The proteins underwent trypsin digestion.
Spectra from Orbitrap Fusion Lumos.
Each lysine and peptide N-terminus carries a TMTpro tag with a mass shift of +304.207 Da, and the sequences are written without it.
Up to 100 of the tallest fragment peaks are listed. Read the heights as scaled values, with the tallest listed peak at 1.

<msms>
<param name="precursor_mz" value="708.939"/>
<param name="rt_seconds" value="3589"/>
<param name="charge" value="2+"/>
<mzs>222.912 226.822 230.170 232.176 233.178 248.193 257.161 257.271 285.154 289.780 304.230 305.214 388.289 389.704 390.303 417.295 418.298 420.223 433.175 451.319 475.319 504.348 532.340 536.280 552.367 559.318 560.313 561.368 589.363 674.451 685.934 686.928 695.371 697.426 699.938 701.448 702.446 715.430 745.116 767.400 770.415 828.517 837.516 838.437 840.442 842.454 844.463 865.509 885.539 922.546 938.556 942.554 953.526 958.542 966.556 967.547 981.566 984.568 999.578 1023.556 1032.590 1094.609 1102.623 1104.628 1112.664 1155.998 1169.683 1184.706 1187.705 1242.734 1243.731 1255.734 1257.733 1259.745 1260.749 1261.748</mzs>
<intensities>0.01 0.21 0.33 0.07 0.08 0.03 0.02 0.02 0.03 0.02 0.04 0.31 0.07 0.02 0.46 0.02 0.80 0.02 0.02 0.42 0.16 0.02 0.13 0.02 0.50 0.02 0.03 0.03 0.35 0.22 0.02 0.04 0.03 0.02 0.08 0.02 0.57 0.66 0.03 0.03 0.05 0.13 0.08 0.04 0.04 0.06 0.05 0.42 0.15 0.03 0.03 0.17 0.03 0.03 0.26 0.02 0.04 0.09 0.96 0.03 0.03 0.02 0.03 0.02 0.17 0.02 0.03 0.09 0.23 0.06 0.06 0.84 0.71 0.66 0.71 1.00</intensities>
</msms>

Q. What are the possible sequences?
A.
#1 IGGGIYTK	0.99

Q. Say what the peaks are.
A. int GGGI (285.15), tag ion (305.21), a1 (390.30), b1 (418.30), y1 (451.32), b2 (475.32), a3 (504.35), b3 (532.34), y2 (552.37), a4 (561.37), b4 (589.36), a5 (674.45), y3-H2O (697.43), prec-H2O^2 (699.94), b5 (702.45), y3 (715.43), y4 (828.52), a6 (837.52), b6 (865.51), y5 (885.54), a7 (938.56), y6 (942.55), b7 (966.56), y7-H2O (981.57), y7 (999.58)

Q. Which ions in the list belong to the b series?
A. b1, b2, b3, b4, b5, b6 and b7.

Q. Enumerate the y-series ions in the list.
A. y1, y2, y3, y4, y5, y6 and y7.